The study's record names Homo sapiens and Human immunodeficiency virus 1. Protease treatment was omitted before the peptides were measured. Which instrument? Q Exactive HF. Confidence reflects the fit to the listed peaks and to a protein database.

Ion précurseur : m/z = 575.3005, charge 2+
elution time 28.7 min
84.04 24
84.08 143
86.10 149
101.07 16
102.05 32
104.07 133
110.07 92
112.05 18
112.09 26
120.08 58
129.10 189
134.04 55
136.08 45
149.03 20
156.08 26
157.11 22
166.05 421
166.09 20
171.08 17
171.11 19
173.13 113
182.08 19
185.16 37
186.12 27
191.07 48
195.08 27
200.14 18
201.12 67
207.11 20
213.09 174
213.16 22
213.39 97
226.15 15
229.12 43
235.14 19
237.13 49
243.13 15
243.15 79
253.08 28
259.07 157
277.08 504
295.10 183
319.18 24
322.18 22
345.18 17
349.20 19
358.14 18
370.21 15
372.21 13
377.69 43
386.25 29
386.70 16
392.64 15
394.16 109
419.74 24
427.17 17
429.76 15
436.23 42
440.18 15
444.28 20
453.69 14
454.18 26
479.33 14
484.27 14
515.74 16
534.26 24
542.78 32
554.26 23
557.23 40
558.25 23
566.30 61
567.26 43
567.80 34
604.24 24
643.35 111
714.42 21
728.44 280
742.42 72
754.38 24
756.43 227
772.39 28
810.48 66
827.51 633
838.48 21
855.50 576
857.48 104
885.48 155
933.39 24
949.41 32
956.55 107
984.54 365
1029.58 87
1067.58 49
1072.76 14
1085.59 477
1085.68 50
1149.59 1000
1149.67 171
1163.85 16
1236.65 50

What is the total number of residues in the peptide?
Residues: 9.

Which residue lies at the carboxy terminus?
Residue: methionine (M).

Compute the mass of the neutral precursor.
Neutral mass = 2 × (m/z − 1.00728) = 1148.586 Da.

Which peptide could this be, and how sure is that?
RTKEQIVEM(ox)
Certainty: 0.99

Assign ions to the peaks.
y1 +M(ox) 166.05, y2 +E 295.10, y3 +V 394.16, b3 +RTK 386.25, b5 +EQ 643.35, b5++ 322.18, b6 +I 756.43, b7 +V 855.50, b8 +E 984.54, y2-H2O 277.08, b6-NH3++ 370.21, b7-NH3 838.48, b7-NH3++ 419.74, a6 728.44, a7 827.51, a8 956.55, precursor-H2O++ 566.30, precursor 1149.59, imm. E-H2O 84.04, imm. K-NH3 84.08, imm. L/I 86.10, imm. Q 101.07, imm. E 102.05, imm. R-NH3 112.09